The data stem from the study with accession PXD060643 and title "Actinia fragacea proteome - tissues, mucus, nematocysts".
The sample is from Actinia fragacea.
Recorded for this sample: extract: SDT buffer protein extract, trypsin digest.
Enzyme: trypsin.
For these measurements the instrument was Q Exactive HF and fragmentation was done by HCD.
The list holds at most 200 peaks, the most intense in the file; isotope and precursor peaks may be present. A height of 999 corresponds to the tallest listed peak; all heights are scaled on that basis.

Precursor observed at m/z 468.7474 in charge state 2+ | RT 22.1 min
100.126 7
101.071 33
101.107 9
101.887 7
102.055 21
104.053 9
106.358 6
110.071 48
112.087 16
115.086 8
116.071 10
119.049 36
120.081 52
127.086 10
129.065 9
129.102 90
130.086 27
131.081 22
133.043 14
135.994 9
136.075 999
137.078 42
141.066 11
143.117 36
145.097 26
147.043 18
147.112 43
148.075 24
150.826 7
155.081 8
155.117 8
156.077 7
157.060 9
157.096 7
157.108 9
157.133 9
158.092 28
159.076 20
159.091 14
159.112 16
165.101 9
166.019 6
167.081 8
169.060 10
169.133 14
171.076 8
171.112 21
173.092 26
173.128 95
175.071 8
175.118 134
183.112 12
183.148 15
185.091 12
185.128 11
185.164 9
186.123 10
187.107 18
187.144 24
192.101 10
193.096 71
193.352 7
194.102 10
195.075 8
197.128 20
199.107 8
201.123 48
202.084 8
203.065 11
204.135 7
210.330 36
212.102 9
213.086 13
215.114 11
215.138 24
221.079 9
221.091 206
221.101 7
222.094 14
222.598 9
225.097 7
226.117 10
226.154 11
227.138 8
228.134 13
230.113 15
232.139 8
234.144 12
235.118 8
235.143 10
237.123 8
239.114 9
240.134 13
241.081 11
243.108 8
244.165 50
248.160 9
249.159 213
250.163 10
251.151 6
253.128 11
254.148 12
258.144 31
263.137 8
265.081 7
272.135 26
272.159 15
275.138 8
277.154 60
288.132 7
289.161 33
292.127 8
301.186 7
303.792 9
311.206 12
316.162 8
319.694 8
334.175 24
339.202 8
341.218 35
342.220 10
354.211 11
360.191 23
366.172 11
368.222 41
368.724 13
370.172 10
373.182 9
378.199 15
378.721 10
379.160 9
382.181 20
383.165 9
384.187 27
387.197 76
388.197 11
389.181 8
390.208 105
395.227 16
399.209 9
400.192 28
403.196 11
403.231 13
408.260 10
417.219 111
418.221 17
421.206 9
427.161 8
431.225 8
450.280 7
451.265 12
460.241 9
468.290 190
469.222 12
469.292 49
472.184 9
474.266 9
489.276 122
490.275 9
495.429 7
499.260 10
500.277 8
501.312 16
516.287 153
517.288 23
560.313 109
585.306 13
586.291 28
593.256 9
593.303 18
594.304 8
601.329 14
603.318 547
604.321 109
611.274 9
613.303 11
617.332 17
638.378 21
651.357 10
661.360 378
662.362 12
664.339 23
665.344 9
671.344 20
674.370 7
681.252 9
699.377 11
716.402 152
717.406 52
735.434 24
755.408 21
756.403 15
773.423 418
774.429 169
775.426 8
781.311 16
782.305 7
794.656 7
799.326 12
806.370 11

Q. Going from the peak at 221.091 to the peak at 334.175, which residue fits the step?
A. The residue matching the gap of 113.084 is leucine or isoleucine (L/I), residue mass 113.084.

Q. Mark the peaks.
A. {"101.071": "Imm-Q", "112.087": "Imm-R-NH3", "136.075": "Imm-Y", "137.078": "Imm-Y iso1", "143.117": "GL-CO internal", "157.108": "y(1)-H2O+", "158.092": "y(1)-NH3+", "159.112": "SV-CO internal", "171.112": "GL internal", "173.128": "LS-CO internal", "175.118": "y(1)+", "183.112": "LS-H2O internal", "187.107": "SV internal", "193.096": "a(2)+", "194.102": "a(2)+ iso1", "201.123": "LS internal", "215.114": "QN-CO internal", "221.091": "b(2)+", "222.094": "b(2)+ iso1", "228.134": "VQ internal", "240.134": "GLS-H2O internal", "243.108": "QN internal", "258.144": "GLS internal", "272.135": "y(2)-NH3+", "289.161": "y(2)+", "316.162": "b(3)-H2O+", "334.175": "b(3)+", "399.209": "y(3)-H2O+", "400.192": "y(3)-NH3+", "403.196": "b(4)-H2O+", "417.219": "y(3)+", "418.221": "y(3)+ iso1", "421.206": "b(4)+", "499.260": "y(4)-NH3+", "516.287": "y(4)+", "517.288": "y(4)+ iso1", "585.306": "y(5)-H2O+", "586.291": "y(5)-NH3+", "603.318": "y(5)+", "604.321": "y(5)+ iso1", "699.377": "y(6)-NH3+", "716.402": "y(6)+", "717.406": "y(6)+ iso1", "755.408": "y(7)-H2O+", "773.423": "y(7)+", "774.429": "y(7)+ iso1", "775.426": "y(7)+ iso2"}

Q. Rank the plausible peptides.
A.
1) YGLSVQNR 99%
Another precursor seems to contribute: YLTAVGTGR (2+, m/z 469.26): y(2)+ 232.139, b(2)+ 277.154, b(3)+ 378.199, y(4)+ 390.208, y(5)+ 489.276, y(6)+ 560.313, y(7)+ 661.360